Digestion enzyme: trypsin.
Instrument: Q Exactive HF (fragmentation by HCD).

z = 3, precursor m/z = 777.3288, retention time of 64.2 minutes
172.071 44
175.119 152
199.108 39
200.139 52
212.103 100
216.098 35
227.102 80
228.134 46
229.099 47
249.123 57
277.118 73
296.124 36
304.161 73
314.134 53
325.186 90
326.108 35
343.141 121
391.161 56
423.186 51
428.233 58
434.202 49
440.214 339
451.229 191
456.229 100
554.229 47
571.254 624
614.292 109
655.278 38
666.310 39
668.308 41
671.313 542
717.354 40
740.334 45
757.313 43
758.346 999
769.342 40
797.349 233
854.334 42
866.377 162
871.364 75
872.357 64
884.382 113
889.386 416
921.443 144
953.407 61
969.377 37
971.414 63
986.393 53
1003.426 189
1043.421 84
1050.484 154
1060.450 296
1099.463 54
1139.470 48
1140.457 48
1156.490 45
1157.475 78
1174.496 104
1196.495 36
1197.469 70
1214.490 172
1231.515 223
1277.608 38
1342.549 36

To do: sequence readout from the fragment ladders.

Precursor: m/z 777.3288; charge: 3+; neutral mass: 2328.965 Da.

Reading from the C-terminal end, the y series starts at water plus a proton (19.018):
y1 175.119: +156.101 = R
y2 304.161: +129.042 = E
y3 451.229: +147.068 = F
y4 614.292: +163.063 = Y
y5 671.313: +57.021 = G
y6 758.346: +87.033 = S
y7 889.386: +131.040 = M
y8 1003.426: +114.040 = N
y9 1060.450: +57.024 = G
y10 1174.496: +114.046 = N
y11 1231.515: +57.019 = G
Between the last y ion and the whole peptide (MH+): 1098.46 = a gap, not read here

b ions in order from the N-terminus, measured from a proton (1.007):
b2 229.099: +228.092 = a gap consistent with D + L/I, or E + V, or M + P, or N + N
b3 343.141: +114.042 = N
b4 456.229: +113.088 = L/I
b5 571.254: +115.025 = D
b6 668.308: +97.054 = P
b7 797.349: +129.041 = E
b8 884.382: +87.033 = S
b9 971.414: +87.032 = S
b10 1099.463: +128.049 = Q
b11 1156.490: +57.027 = G

Combined: {228.092}NLDPESSQGNGNMSGYFER. These steps give only the mass of each gap. Each L may be isoleucine.

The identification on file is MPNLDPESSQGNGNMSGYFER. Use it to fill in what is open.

228.092 = MP (calculated 228.093)
The whole peptide comes to 2328.974 Da, against 2328.965 measured.

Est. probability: 0.99
Peak labels: int(GN) at 172.07 | y1 at 175.12 | int(PE-CO) at 199.11 | int(NL-CO) at 200.14 | int(PN) at 212.10 | int(SQ) at 216.10 | int(PE) at 227.10 | int(NL) at 228.13 | b2 at 229.10 | int(FE-CO) at 249.12 | int(FE) at 277.12 | int(PES-H2O) at 296.12 | y2 at 304.16 | int(PES) at 314.13 | int(PNL) at 325.19 | b3 at 343.14 | a4 at 428.23 | y3-NH3 at 434.20 | int(PNLD) at 440.21 | y3 at 451.23 | b4 at 456.23 | b5-NH3 at 554.23 | b5 at 571.25 | y4 at 614.29 | int(PNLDPE) at 666.31 | b6 at 668.31 | y5 at 671.31 | y6-H2O at 740.33 | y6 at 758.35 | b7 at 797.35 | b8-H2O at 866.38 | y7-NH3 at 872.36 | b8 at 884.38 | y7 at 889.39 | b9-H2O at 953.41 | b9 at 971.41 | y8-NH3 at 986.39 | y8 at 1003.43 | y9-NH3 at 1043.42 | y9 at 1060.45 | b10 at 1099.46 | b11-NH3 at 1139.47 | b11 at 1156.49 | y10-NH3 at 1157.48 | y10 at 1174.50 | y11-NH3 at 1214.49 | y11 at 1231.52 | y12-NH3 at 1342.55